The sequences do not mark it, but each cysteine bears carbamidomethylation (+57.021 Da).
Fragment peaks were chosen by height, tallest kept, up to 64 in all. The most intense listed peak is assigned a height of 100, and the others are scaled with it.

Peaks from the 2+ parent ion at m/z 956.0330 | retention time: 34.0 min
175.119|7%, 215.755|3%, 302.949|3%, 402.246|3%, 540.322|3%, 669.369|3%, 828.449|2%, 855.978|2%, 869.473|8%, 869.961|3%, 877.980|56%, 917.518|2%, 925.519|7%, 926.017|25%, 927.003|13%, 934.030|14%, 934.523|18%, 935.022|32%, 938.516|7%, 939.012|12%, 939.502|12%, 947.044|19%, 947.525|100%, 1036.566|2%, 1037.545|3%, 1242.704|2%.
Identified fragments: 947.525 parent-NH3 2+, 877.980 y15 2+, 869.473 y15-NH3 2+, 175.119 y1, 540.322 b5, 402.246 y3, 669.369 b6, 828.449 y14 2+, 1242.704 y10
Best match: RVAVNEMLIRPTEQVR, probability 0.90
PTMs: none | Molecular formula: C81H143N27O24S | Theoretical neutral mass: 1910.0520 Da | Precursor error: -0.3 ppm | Intensity explained: 51% | Backbone bonds with an ion: 6 of 15 | Protein match: Clavaldehyde dehydrogenase (cad, Q0RGK7) | Precursor neutral mass: 1910.051 Da | Order not shown by the fragments: A3-N5, M7-E13, Q14-V15

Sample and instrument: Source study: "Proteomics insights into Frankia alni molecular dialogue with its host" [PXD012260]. Sample species: Frankia alni ACN14a. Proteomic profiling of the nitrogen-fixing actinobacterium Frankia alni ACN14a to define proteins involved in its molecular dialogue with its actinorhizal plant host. Proteins were digested with trypsin. MS instrument: Q Exactive.